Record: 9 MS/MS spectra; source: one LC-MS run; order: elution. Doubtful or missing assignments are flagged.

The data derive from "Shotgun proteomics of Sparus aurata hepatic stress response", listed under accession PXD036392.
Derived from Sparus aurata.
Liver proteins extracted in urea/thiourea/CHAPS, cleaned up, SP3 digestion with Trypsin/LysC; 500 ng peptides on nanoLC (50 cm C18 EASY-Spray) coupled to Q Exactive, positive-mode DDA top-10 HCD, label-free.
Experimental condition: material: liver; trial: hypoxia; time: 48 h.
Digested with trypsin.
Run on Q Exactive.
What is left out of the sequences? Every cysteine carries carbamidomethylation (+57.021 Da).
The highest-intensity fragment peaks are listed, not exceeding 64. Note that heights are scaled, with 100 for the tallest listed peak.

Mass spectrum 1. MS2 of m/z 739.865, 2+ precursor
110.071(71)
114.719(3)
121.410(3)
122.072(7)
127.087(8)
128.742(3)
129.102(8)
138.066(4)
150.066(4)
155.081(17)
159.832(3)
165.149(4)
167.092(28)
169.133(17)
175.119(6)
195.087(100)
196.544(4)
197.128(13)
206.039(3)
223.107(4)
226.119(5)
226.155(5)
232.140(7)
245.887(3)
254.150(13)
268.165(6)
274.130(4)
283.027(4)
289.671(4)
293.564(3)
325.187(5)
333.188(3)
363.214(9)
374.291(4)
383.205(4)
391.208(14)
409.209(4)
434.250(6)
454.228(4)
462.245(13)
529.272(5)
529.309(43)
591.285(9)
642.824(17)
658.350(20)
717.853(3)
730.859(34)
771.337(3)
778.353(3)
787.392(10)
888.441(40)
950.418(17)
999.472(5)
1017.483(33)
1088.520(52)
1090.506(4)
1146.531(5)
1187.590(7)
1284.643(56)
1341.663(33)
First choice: HGPVAETEEPVTGR - 0.99
Modifications: none | Molecular formula: C62H99N19O23 | Calculated monoisotopic mass: 1477.7161 Da | Backbone bonds with an ion: 12 of 13 | Protein match: Phenylalanine-4-hydroxylase (PAH, A0A671WTF0) | Peptide ends: one end was not made by the enzyme
Peaks accounted for:
110.071: immonium H
127.087: GP-CO internal
155.081: GP internal
167.092: a(2)
169.133: PV-CO internal
175.119: y(1)
195.087: b(2)
197.128: PV internal
232.140: y(2)
254.150: GPV internal
268.165: PVA internal
274.130: b(3)-H2O
325.187: GPVA internal
333.188: y(3)
363.214: a(4)
391.208: b(4)
434.250: a(5)
462.245: b(5)
529.309: y(5)
591.285: b(6)
642.824: y(12)++
658.350: y(6)
730.859: precursor-H2O++
787.392: y(7)
888.441: y(8)
950.418: b(9)
999.472: y(9)-H2O
1017.483: y(9)
1088.520: y(10)
1146.531: b(11)
1187.590: y(11)
1284.643: y(12)
1341.663: y(13)

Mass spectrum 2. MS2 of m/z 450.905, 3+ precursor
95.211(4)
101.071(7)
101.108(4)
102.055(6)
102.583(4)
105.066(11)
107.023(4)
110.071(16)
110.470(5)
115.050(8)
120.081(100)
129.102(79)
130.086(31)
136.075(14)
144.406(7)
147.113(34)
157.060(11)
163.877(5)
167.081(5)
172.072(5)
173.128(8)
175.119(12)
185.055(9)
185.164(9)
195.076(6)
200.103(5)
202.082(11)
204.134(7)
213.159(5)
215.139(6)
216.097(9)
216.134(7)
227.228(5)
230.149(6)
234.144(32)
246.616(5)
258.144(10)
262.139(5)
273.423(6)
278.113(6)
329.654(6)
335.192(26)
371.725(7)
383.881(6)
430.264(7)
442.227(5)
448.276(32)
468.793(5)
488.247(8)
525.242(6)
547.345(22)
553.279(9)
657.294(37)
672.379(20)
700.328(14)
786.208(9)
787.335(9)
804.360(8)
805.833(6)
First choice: KQNGNDFVITSK - 0.99
Modifications: none | Molecular formula: C58H95N17O20 | Calculated monoisotopic mass: 1349.6939 Da | Backbone bonds with an ion: 6 of 11 | Peptide ends: one end was not made by the enzyme
Peaks accounted for:
101.071: immonium Q
101.108: a(1)
120.081: b(2)-H2O++
129.102: y(1)-H2O
130.086: y(1)-NH3
147.113: y(1)
172.072: NG internal
185.164: VI-CO internal
213.159: VI internal
215.139: IT internal
216.134: y(2)-H2O
234.144: y(2)
335.192: y(3)
430.264: y(4)-H2O
448.276: y(4)
525.242: b(5)-NH3
547.345: y(5)
657.294: b(6)
787.335: b(7)-NH3
804.360: b(7)

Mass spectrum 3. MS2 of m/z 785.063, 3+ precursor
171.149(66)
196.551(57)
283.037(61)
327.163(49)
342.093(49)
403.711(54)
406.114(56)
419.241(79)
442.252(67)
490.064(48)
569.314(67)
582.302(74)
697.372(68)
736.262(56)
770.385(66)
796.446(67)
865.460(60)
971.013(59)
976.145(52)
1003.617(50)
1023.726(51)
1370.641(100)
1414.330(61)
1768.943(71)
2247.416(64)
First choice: RANQVAGVSVQADGTQTSYPFR at M+1 - 0.90
Modifications: none | Molecular formula: C100H158N32O34 | Calculated monoisotopic mass: 2351.1618 Da | Backbone bonds with an ion: 7 of 21 | Protein match: Ribokinase (RBKS, A0A671TPA2)
Peaks accounted for:
419.241: y(3)
569.314: b(5)
582.302: y(4)
697.372: b(7)
770.385: y(6)
796.446: b(8)
865.460: b(9)-H2O
1370.641: y(12)

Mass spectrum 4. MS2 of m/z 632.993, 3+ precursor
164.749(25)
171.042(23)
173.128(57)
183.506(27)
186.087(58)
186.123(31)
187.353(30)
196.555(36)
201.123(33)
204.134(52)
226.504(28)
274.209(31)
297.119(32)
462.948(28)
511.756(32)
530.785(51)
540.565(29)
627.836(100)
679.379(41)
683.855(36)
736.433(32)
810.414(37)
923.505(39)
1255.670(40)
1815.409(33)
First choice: VTQGQEPPHLMSLFQGK - 0.90
Modifications: none | Molecular formula: C84H133N23O25S | Calculated monoisotopic mass: 1895.9564 Da | Backbone bonds with an ion: 7 of 16 | Protein match: Scinderin like b (scinlb, A0A671XT38)
Peaks accounted for:
173.128: a(2)
186.087: QG internal
186.123: y(2)-H2O
201.123: b(2)
204.134: y(2)
530.785: y(9)++
627.836: y(11)++
679.379: y(6)
810.414: y(7)
923.505: y(8)

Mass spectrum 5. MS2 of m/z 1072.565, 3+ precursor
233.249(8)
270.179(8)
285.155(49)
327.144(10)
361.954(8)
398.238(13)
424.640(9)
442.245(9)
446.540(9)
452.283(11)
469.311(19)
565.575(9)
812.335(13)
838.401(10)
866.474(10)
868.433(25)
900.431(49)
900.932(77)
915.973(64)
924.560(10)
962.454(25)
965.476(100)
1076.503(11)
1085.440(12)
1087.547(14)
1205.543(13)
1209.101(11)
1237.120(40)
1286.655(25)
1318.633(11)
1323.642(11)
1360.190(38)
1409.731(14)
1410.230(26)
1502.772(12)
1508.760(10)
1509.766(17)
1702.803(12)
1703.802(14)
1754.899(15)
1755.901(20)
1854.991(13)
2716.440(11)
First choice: LVGQVFVGGSVINDGPVRVLEDPENQPQPR - 0.90
Modifications: none | Molecular formula: C141H227N41O45 | Calculated monoisotopic mass: 3214.6735 Da | Backbone bonds with an ion: 7 of 29 | Protein match: Methanethiol oxidase (SELENBP1, A0A671U4Y0)
Peaks accounted for:
270.179: b(3)
285.155: VGQ internal
398.238: b(4)
915.973: y(16)++
965.476: y(8)
1237.120: y(23)++
1286.655: y(24)++
1360.190: b(26)++
1409.731: y(26)++
1410.230: y(26)++ M+1
1755.901: y(15)-H2O

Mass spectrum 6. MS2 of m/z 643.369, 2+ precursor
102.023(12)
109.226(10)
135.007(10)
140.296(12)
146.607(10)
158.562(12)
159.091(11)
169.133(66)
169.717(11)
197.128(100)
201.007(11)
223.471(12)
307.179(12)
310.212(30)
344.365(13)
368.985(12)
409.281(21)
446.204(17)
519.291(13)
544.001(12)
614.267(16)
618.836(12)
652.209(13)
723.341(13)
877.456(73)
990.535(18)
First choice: VPVLPNFSWVK - 0.80; alternatively another sequence or form - 0.20
Peaks accounted for:
159.091: immonium W
169.133: a(2)
197.128: b(2)
310.212: PVL internal
409.281: b(4)
446.204: PNFS internal
519.291: y(4)
877.456: y(7)
990.535: y(8)

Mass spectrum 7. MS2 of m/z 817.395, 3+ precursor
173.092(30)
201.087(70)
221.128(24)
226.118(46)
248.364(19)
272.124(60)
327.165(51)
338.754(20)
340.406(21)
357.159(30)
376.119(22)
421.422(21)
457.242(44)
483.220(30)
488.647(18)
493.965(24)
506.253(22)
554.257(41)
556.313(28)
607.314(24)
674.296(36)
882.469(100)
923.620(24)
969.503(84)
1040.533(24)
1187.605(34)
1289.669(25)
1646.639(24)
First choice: AEAATGAPQMSFTFASPTQVYFK - 0.90
Modifications: none | Molecular formula: C112H164N26O34S | Calculated monoisotopic mass: 2449.1624 Da | Backbone bonds with an ion: 8 of 22 | Peptide ends: one end was not made by the enzyme
Peaks accounted for:
173.092: a(2)
201.087: b(2)
226.118: PQ internal
272.124: b(3)
327.165: PTQ internal
357.159: PQM internal
457.242: y(3)
483.220: b(6)-H2O
554.257: b(7)-H2O
556.313: y(4)
882.469: y(7)
969.503: y(8)
1040.533: y(9)
1187.605: y(10)

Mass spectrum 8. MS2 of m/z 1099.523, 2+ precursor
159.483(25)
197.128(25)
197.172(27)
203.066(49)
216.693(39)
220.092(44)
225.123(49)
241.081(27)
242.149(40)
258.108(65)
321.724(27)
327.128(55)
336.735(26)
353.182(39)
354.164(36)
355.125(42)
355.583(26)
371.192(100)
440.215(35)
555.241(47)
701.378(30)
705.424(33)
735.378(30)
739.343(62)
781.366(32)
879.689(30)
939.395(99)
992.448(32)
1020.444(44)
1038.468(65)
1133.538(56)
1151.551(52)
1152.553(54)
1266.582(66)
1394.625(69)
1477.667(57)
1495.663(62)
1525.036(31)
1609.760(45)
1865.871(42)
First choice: EENLGMHQVLDQTLQELNS - 0.90
Modifications: none | Molecular formula: C91H148N26O35S | Calculated monoisotopic mass: 2197.0321 Da | Backbone bonds with an ion: 8 of 18 | Protein match: Tropomyosin 4a (TPM4, A0A671VL41) | Peptide ends: one end was not made by the enzyme
Peaks accounted for:
203.066: y(2)-NH3
220.092: y(2)
241.081: b(2)-H2O
242.149: LQ internal
258.108: QE internal
353.182: LQE-H2O internal
355.125: b(3)-H2O
371.192: LQE internal
739.343: b(13)-H2O++
939.395: b(8)
1020.444: b(9)-H2O
1038.468: b(9)
1133.538: b(10)-H2O
1151.551: b(10)
1152.553: b(10) M+1
1266.582: b(11)
1394.625: b(12)
1477.667: b(13)-H2O
1495.663: b(13)
1865.871: b(16)

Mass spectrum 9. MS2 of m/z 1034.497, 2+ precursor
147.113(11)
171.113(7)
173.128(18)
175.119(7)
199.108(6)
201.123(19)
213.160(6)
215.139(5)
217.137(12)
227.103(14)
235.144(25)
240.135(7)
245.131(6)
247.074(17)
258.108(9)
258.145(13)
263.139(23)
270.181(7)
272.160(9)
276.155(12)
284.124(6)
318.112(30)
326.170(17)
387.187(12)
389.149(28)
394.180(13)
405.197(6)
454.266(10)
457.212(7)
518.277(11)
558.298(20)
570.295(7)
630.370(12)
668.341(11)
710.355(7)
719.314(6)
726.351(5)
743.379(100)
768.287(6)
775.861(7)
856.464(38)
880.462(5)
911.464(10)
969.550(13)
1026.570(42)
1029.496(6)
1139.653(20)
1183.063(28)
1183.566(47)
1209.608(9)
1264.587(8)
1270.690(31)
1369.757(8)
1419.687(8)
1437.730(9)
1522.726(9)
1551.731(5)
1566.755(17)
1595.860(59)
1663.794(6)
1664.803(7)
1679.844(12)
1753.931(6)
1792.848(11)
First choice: MDAAIEDLNQSLNLLEEK and a sodium ion in place of a proton (+21.982 Da), position not fixed by the fragments - 0.90
Protein match: glutathione transferase (gstt1a, A0A671X715)
Peaks accounted for:
147.113: y(1)
247.074: b(2)
258.108: DAA internal
258.145: y(2)-H2O
276.155: y(2)
318.112: b(3)
387.187: y(3)-H2O
389.149: b(4)
405.197: y(3)
518.277: y(4)
710.355: y(12)-H2O++
768.287: b(7)
911.464: y(16)++
1437.730: y(12)
1566.755: y(13)
1663.794: b(15)
1664.803: b(15) M+1
1679.844: y(14)
1792.848: b(16)